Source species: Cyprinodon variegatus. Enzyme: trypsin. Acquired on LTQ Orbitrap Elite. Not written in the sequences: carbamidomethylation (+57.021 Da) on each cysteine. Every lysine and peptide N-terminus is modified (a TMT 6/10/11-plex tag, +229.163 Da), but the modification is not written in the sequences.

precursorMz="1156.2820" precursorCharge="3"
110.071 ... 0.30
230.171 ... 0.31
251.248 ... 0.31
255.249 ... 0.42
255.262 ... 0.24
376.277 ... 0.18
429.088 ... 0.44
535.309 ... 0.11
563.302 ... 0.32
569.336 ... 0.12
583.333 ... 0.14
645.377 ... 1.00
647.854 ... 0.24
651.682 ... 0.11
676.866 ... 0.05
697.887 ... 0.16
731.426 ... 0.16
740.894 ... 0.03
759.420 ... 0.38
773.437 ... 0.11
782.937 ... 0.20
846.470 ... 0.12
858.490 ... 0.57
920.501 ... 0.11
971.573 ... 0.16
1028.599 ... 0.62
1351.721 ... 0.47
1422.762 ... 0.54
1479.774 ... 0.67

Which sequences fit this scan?
EGFPVVLGHEGAGIVESVGPGVTEFQPGDK [0.99]

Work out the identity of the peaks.
376.277: y1 | 645.377: y4 | 773.437: y5 | 920.501: y6 | 563.302: b3 | 759.420: b5 | 858.490: b6 | 971.573: b7 | 1028.599: b8 | 583.333: b9^2 | 647.854: b10^2 | 1351.721: b11 | 1422.762: b12 | 1479.774: b13 | 846.470: b15^2 | 535.309: a3 | 731.426: a5 | 110.071: imm. H | 230.171: intact tag

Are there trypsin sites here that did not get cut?
No.

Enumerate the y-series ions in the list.
y1, y4, y5 and y6.